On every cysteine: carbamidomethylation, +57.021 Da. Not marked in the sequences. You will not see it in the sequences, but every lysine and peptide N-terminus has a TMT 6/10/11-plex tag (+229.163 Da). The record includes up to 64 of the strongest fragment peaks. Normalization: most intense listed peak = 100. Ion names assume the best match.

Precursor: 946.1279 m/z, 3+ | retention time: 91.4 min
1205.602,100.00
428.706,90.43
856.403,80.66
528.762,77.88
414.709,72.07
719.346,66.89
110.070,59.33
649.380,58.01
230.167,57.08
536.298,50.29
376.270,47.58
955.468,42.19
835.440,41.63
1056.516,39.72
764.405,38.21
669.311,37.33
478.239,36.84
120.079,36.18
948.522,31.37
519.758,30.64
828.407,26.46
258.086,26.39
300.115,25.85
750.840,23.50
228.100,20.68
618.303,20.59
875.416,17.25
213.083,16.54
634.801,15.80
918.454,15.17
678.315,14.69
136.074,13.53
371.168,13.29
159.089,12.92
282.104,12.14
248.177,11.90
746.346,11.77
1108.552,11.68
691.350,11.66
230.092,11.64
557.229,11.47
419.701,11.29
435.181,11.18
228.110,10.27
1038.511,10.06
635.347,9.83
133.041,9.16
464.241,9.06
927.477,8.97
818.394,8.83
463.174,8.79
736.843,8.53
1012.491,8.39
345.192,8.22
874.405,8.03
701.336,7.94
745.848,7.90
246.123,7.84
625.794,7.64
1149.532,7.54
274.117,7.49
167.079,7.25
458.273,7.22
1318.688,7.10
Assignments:
376.270: y1 +K
536.298: y2 +C
649.380: y3 +L
764.405: y4 +D
835.440: y5 +A
948.522: y6 +L
1108.552: y7 +C
1205.602: y8 +P
1318.688: y9 +I
345.192: b1 +D
458.273: b2 +L
618.303: b3 +C
719.346: b4 +T
856.403: b5 +H
428.706: b5²⁺
955.468: b6 +V
478.239: b6²⁺
1056.516: b7 +T
528.762: b7²⁺
634.801: b9²⁺ +PD
678.315: b10²⁺ +S
701.336: b4-H2O
419.701: b5-H2O²⁺
1038.511: b7-H2O
519.758: b7-H2O²⁺
625.794: b9-H2O²⁺
669.311: b10-H2O²⁺
750.840: b11-H2O²⁺
691.350: a4
828.407: a5
927.477: a6
213.083: PD internal
230.092: PC-CO internal
246.123: LC-CO internal
258.086: PC internal
274.117: LC internal
282.104: PDS-H2O internal
300.115: PDS internal
371.168: IPC internal
463.174: PDSY internal
557.229: PCLAD internal
110.070: imm(H)
133.041: imm(C(cam))
136.074: imm(Y)
230.167: whole tag
Proposed peptide: DLCTHVTPDSYIPCLADLCK (confidence 99%)
Theoretical neutral mass: 2835.4011 Da | Precursor error: -13.8 ppm | Cleavages seen: 18 of 19 | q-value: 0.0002 | Species: Mus musculus | Neutral mass: 2835.362 Da | Order not fixed by the main ion series: P8-D9

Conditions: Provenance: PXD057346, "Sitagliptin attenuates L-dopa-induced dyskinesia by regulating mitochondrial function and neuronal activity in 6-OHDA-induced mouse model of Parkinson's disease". Species: Mus musculus. The sample: run type: fraction series; material: striatum; mixed conditions: vehicle + L-dopa and sitagliptin + L-dopa; fraction: fraction 05. The protease used was trypsin. Instrument and fragmentation method: Orbitrap Exploris 240, HCD.